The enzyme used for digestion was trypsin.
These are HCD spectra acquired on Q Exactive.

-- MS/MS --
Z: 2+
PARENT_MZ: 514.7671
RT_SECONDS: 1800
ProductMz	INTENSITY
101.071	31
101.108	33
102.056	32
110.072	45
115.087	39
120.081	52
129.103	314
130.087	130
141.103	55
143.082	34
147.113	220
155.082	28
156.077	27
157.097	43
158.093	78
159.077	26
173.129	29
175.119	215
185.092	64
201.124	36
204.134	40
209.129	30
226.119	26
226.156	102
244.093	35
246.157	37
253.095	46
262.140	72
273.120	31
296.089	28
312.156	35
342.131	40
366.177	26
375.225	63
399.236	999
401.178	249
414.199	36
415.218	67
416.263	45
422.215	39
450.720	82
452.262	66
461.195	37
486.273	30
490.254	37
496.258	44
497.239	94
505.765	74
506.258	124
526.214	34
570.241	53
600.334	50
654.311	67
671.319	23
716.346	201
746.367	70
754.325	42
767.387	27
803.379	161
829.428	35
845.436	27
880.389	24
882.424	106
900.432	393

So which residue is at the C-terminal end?
Lysine, written K.

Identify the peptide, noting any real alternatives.
KPSPEDLDK
Confidence: confident, 99%
Other candidates: none found

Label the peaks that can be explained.
- 147.113: y1
- 262.140: y2
- 375.225: y3
- 490.254: y4
- 716.346: y6
- 803.379: y7
- 900.432: y8
- 450.720: y8^2
- 226.156: b2
- 654.311: b6
- 882.424: b8
- 129.103: y1-18
- 130.087: y1-17
- 209.129: b2-17
- 101.108: a1
- 505.765: p-18^2
- 506.258: p-17^2
- 342.131: int. PED
- 526.214: int. PSPED
- 570.241: int. PEDLD
- 102.056: imm(E)

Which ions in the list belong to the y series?
y1, y2, y3, y4, y6, y7 and y8.

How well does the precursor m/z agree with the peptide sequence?
The calculated m/z comes out at 514.7666, for an error of +1.0 ppm.